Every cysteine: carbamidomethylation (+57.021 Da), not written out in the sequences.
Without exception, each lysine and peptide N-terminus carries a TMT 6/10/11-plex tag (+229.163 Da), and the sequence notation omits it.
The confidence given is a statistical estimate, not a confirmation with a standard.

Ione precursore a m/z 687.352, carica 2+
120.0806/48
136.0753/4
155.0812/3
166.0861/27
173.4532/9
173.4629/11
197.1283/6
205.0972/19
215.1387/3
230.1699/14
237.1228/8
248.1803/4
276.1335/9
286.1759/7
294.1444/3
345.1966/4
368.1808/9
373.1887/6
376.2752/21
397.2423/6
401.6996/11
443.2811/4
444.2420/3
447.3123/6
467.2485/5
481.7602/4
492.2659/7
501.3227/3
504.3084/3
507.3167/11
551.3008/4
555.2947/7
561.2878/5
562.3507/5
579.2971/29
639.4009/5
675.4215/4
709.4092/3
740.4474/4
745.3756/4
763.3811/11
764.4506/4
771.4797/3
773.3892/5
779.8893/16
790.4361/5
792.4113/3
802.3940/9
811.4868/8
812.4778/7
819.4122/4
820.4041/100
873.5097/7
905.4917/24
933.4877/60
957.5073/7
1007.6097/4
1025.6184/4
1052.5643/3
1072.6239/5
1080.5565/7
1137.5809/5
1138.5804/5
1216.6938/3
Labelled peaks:
* 120.08 = imm(F)
* 166.09 = y1
* 205.10 = int. FG
* 230.17 = intact tag
* 237.12 = y2
* 276.13 = y3-H2O
* 294.14 = y3
* 345.20 = b1
* 492.27 = b2
* 551.30 = a3
* 561.29 = b3-H2O
* 579.30 = b3
* 745.38 = b5-H2O
* 763.38 = b5
* 792.41 = a6
* 802.39 = b6-H2O
* 820.40 = b6
* 905.49 = a7
* 933.49 = b7
* 1052.56 = a8
* 1080.56 = b8
* 1137.58 = b9
* 1138.58 = b9 isotope
Peptide: DFSPSGIFGAF, probability 0.99
Modifications: only the fixed ones
Calculated mass: 1372.6866 Da
Matched intensity: 62%
Backbone bonds with an ion: 9 of 10
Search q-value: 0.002
Protein: ATP synthase F(0) complex subunit f, mitochondrial (ATP5MF, P56134)
Residues: 34-44
Species: Homo sapiens
Neutral mass: 1372.689 Da
Peptide ends: one end was not made by the enzyme
Order taken from the database: P4-S5

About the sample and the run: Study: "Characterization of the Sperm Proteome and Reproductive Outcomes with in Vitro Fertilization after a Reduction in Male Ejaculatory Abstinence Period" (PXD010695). Derived from Homo sapiens. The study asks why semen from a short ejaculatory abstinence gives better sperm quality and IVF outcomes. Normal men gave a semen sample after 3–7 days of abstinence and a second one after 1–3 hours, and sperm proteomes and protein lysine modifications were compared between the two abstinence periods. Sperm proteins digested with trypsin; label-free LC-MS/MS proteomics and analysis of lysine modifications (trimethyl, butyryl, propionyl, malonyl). The sample: material: sperm from semen; clinical group: normal. Digestion: trypsin. Recorded with HCD fragmentation (instrument: Orbitrap Fusion).